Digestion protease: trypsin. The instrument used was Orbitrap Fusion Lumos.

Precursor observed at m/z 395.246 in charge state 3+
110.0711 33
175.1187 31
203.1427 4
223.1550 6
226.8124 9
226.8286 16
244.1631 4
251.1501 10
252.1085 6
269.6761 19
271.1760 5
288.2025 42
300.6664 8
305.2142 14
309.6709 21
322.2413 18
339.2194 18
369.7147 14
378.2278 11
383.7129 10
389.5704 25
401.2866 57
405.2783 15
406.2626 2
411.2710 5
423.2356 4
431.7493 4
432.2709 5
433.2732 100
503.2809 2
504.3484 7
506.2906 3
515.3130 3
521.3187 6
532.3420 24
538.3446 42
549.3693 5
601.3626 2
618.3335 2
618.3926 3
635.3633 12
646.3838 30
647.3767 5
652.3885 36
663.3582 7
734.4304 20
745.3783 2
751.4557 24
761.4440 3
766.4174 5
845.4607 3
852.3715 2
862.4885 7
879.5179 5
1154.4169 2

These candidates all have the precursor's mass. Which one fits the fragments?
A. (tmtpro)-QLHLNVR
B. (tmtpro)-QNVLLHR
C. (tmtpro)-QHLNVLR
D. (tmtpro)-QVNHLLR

Option: D; peptide: (tmtpro)-QVNHLLR. b and y ions matched in the spectrum: 3 for A, 6 for B, 4 for C and 10 for D.

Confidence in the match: firm, 99%
Labelled peaks:
110.0711 imm(H)
175.1187 y1
223.1550 HL-CO internal
251.1501 HL internal
252.1085 NH internal
269.6761 y4²⁺
271.1760 y2-NH3
288.2025 y2
305.2142 whole tag
383.7129 b4-NH3²⁺
389.5704 precursor-NH3³⁺
401.2866 y3
405.2783 a1
433.2732 b1
504.3484 a2
515.3130 b2-NH3
521.3187 y4-NH3
532.3420 b2
538.3446 y4
618.3926 a3
635.3633 y5-NH3
646.3838 b3
652.3885 y5
734.4304 y6-NH3
751.4557 y6
766.4174 b4-NH3